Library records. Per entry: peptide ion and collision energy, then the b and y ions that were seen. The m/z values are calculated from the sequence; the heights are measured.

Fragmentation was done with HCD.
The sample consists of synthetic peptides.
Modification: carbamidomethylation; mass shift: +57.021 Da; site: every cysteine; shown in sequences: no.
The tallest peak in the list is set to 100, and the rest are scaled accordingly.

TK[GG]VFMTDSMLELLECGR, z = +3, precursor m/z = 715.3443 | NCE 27
175.119 <11> (y1)
232.140 <10> (y2)
344.193 <7> (b2)
392.171 <35> (y3)
443.261 <10> (b3)
495.258 <5> (y8++)
512.742 <15> (b8++)
521.214 <100> (y4)
578.262 <11> (b9++)
634.298 <95> (y5)
634.804 <14> (b10++)
699.326 <19> (b11++)
721.370 <13> (b5)
747.382 <72> (y6)
822.418 <7> (b6)
876.424 <75> (y7)
937.445 <11> (b7)
989.508 <36> (y8)
1024.477 <32> (b8)
1155.517 <45> (b9)
1268.601 <9> (b10)
1397.644 <16> (b11)

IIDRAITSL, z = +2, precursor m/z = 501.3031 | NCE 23
132.102 <39> (y1)
219.134 <87> (y2)
227.175 <23> (b2)
320.182 <34> (y3)
341.716 <3> (b6++)
392.240 <11> (b7++)
433.266 <2> (y4)
435.756 <18> (b8++)
498.303 <3> (b4)
569.341 <9> (b5)
660.404 <2> (y6)
682.425 <86> (b6)
775.431 <90> (y7)
783.472 <100> (b7)
870.504 <61> (b8)
888.515 <36> (y8)

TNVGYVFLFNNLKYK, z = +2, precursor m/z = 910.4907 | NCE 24
147.113 <17> (y1)
216.098 <57> (b2)
310.176 <48> (y2)
315.166 <19> (b3)
372.188 <20> (b4)
438.271 <16> (y3)
535.251 <26> (b5)
634.320 <27> (b6)
724.900 <9> (y11++)
753.411 <41> (y12++)
779.441 <28> (y6)
781.388 <10> (b7)
802.945 <50> (y13++)
859.967 <13> (y14++)
894.472 <8> (b8)
926.509 <49> (y7)
1039.594 <40> (y8)
1041.540 <8> (b9)
1186.662 <100> (y9)
1285.730 <59> (y10)
1382.710 <8> (b12)
1448.794 <18> (y11)
1505.815 <47> (y12)
1510.805 <11> (b13)
1604.884 <9> (y13)